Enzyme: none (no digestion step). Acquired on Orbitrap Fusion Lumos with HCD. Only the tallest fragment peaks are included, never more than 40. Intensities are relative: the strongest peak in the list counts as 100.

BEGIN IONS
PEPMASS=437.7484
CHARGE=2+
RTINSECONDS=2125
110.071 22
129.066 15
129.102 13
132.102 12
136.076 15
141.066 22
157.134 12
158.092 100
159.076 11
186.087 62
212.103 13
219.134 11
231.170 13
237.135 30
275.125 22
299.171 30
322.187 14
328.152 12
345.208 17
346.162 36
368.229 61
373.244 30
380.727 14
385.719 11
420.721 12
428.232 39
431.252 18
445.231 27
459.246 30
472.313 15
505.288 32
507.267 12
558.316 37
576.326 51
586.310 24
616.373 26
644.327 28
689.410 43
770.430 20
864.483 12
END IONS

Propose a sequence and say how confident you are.
#1 NALAHHVL 99%

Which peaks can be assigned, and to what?
immonium H at 110.071, y(1)+ at 132.102, a(2)+ at 158.092, b(2)+ at 186.087, y(2)+ at 231.170, internal HV at 237.135, internal HH at 275.125, b(3)+ at 299.171, internal LAH at 322.187, y(6)++ at 345.208, internal AHH at 346.162, y(3)+ at 368.229, y(7)++ at 380.727, internal AHHV at 445.231, internal LAHH at 459.246, y(4)+ at 505.288, b(5)+ at 507.267, y(5)+ at 576.326, b(6)+ at 644.327, y(6)+ at 689.410

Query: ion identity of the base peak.
The ion at m/z 158.092 is a(2)+, corresponding to the first 2 residues (NA), charge 1+, minus CO.

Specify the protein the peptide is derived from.
Mitochondrial enolase superfamily member 1 (ENOSF1, Q7L5Y1), residues 70 to 77.